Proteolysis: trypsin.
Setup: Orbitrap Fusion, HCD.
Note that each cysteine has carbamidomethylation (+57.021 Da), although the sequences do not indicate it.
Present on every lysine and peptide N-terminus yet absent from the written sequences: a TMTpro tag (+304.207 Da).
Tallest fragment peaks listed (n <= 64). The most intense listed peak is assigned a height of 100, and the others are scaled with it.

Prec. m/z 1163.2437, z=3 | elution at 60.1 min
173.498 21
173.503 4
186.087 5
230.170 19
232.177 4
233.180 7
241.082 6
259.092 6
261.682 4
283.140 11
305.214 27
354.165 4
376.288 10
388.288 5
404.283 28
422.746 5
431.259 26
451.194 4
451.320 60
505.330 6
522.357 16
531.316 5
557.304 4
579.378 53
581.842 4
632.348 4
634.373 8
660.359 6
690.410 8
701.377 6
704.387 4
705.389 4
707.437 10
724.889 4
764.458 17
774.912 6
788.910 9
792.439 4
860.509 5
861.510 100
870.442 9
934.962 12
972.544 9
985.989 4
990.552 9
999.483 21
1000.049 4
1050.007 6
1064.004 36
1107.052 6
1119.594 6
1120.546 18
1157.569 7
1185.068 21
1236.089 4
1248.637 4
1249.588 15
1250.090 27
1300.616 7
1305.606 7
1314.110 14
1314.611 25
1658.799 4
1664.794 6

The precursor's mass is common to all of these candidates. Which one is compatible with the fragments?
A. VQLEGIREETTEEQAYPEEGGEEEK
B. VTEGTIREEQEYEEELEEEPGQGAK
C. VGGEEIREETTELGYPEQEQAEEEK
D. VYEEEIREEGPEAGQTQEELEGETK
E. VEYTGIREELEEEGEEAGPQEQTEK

Option B, VTEGTIREEQEYEEELEEEPGQGAK. Ion types: b and y; matched: 2 for A, 26 for B, 3 for C, 2 for D and 2 for E.

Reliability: confident
Fragment matches: 186.087 internal GQ | 241.082 internal EE-H2O | 259.092 internal EE | 261.682 y2++ | 283.140 internal PGQ | 305.214 intact tag | 376.288 a1+ | 404.283 b1+ | 422.746 y6-NH3++ | 431.259 y6++ | 451.320 y1+ | 505.330 b2+ | 522.357 y2+ | 531.316 b7++ | 579.378 y3+ | 634.373 b3+ | 660.359 b9++ | 690.410 y4-NH3+ | 707.437 y4+ | 764.458 y5+ | 788.910 b11++ | 792.439 b5+ | 861.510 y6+ | 870.442 b12++ | 934.962 b13++ | 972.544 y7-H2O+ | 990.552 y7+ | 999.483 b14++ | 1064.004 b15++ | 1119.594 y8+ | 1120.546 b16++ | 1157.569 precursor-NH3+++ | 1185.068 b17++ | 1248.637 y9+ | 1249.588 b18++ | 1250.090 b18++ iso1 | 1305.606 b19-NH3++ | 1314.110 b19++ | 1314.611 b19++ iso1